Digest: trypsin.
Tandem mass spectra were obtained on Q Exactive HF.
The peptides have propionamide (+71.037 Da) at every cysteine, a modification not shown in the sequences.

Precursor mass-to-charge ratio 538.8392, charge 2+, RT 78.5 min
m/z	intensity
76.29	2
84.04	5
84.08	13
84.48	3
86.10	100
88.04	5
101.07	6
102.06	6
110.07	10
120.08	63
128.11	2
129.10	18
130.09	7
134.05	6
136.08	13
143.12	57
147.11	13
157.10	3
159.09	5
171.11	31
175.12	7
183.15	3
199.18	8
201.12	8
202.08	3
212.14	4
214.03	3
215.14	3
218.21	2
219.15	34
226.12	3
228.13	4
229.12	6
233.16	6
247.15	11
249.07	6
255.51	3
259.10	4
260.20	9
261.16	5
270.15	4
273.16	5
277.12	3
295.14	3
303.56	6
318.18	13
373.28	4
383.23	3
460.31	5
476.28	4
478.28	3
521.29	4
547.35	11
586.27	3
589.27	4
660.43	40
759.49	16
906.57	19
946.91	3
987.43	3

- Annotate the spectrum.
  147.11: y1 +K | 260.20: y2 +L | 373.28: y3 +L | 460.31: y4 +S | 547.35: y5 +S | 660.43: y6 +L | 759.49: y7 +V | 906.57: y8 +F | 171.11: b2 +AV | 318.18: b3 +F | 129.10: y1-H2O | 130.09: y1-NH3 | 143.12: a2 | 201.12: int. LS | 219.15: int. VF-CO | 247.15: int. VF | 84.08: immonium K-NH3 | 86.10: immonium L/I | 120.08: immonium F

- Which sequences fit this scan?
  AVFVLSSLLK [high]

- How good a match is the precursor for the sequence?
  Compared with the calculated m/z (538.8393), the error amounts to -0.3 ppm.

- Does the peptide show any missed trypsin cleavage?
  No, none.

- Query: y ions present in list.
  y1, y2, y3, y4, y5, y6, y7 and y8.